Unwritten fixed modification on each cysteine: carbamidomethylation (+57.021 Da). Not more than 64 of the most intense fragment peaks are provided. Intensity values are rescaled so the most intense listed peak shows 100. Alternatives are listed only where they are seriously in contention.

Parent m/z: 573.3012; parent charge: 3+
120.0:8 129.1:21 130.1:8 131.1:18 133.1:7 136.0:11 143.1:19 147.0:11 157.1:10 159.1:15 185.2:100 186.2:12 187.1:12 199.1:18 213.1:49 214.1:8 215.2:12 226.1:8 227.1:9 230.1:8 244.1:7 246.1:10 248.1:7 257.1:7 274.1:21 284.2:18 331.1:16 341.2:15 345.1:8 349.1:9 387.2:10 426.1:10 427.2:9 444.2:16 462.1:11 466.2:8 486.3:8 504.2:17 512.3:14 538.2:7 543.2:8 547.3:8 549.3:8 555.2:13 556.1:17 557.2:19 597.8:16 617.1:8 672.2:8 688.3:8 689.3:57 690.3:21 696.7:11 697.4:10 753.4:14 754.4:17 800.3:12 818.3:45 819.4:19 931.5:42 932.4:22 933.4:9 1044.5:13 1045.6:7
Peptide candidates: {"VLICSTLLEGQYGHK": "99%"}
Mods: only the fixed ones
Formula: C76H124N20O23S
Share of listed intensity explained: 53%
Protein: L-lactate dehydrogenase (LDH, Q7SI97)
Location: 257-271
Taxon: Plasmodium berghei
Observed mass: 1716.882 Da
Order not shown by the fragments: V1-L2, S5-T6, G10-Q11
Interpreted peaks:
| m/z | ion |
|---|---|
| 129.1 | y1-H2O |
| 136.0 | imm Y |
| 147.0 | y1 |
| 185.2 | a2 |
| 213.1 | b2 |
| 284.2 | y2 |
| 341.2 | y3 |
| 345.1 | y6^2+ |
| 349.1 | y9^3+ |
| 466.2 | y8^2+ |
| 504.2 | y4 |
| 617.1 | y11^2+ |
| 689.3 | y6 |
| 690.3 | y6 13C |
| 696.7 | y12^2+ |
| 753.4 | y13^2+ |
| 818.3 | y7 |
| 819.4 | y7 13C |
| 931.5 | y8 |
| 932.4 | y8 13C |
| 1044.5 | y9 |
| 1045.6 | y9 13C |

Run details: Sample origin: Plasmodium berghei anka. Sample details: strain: ANKA. Fragment m/z values are accurate only to about 0.5.